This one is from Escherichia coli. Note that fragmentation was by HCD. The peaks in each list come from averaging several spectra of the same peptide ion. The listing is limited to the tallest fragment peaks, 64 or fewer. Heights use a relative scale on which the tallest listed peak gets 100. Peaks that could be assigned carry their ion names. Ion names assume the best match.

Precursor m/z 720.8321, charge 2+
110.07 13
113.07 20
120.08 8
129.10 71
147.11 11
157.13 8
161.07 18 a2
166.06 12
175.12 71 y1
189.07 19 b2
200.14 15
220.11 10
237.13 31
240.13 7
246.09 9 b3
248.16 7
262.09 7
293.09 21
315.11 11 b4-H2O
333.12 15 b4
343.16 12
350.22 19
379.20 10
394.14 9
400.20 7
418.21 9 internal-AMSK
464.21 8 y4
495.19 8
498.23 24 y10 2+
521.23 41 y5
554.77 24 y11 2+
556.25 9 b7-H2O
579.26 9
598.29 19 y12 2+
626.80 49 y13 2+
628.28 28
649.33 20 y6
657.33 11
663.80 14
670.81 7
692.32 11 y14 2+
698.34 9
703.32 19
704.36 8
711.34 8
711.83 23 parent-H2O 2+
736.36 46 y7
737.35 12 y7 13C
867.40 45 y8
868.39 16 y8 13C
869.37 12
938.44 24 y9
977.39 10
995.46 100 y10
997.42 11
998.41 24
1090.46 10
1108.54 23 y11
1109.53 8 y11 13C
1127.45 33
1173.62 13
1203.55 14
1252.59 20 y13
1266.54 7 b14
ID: GMGSLGAMSKGSSDR, 0.99
PTMs: none; Calculated monoisotopic mass: 1439.6497 Da; Backbone bonds with an ion: 12 of 14; Protein's organism: Escherichia coli; Order not fixed by the main ion series: S12-D14